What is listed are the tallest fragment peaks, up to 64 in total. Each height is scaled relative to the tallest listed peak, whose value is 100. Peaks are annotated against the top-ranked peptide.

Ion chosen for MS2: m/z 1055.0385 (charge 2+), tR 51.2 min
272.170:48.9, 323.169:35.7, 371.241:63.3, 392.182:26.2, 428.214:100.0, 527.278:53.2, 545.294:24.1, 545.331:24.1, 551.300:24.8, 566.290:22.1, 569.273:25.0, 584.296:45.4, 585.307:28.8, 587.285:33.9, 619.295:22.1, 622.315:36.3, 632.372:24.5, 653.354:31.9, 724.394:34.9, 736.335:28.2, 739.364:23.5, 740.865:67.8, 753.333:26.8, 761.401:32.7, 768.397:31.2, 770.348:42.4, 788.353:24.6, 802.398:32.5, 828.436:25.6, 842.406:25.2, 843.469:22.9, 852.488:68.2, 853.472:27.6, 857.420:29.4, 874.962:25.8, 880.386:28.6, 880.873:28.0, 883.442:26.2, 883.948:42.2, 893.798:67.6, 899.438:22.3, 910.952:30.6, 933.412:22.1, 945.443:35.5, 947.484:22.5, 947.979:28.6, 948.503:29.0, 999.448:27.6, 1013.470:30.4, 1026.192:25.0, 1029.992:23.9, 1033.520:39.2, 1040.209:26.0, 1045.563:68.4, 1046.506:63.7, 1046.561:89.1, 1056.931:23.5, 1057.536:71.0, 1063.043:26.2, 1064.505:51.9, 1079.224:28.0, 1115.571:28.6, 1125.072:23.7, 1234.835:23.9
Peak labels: 272.170 = y2 +PR | 371.241 = y3 +V | 948.503 = y8 | 1045.563 = y9 +P | 883.442 = y15^2 | 947.979 = y16^2 +E | 587.285 = b5 | 788.353 = b7 +NS | 1064.505 = b9 +YL | 843.469 = y7-H2O | 569.273 = b5-H2O | 770.348 = b7-H2O | 933.412 = b8-H2O | 1046.506 = prec-NH3^2 | 392.182 = internal EYV | 883.948 = y15^2 13C | 1046.561 = y9 13C
Peptide: TIEWGNSYLPSEYVVVPR (good, 90%)
Modified residues: none | Calculated monoisotopic mass: 2108.0579 Da | Mass error: +2.2 ppm | Share of listed intensity explained: 31% | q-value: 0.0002 | Source protein: Choloylglycine hydrolase (CE91St7_30080, A0A076IM21) | Order taken from the database: T1-I2, W4-G5, N6-S7, Y8-L9, S11-V15, P17-R18

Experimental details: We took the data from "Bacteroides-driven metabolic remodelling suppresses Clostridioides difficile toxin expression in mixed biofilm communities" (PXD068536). Sample source (organism): Phocaeicola dorei CL02T00C15. Sample details: strain: CL02T00C15; medium: SAB+ broth. Digested with trypsin. Spectrometer: timsTOF Pro.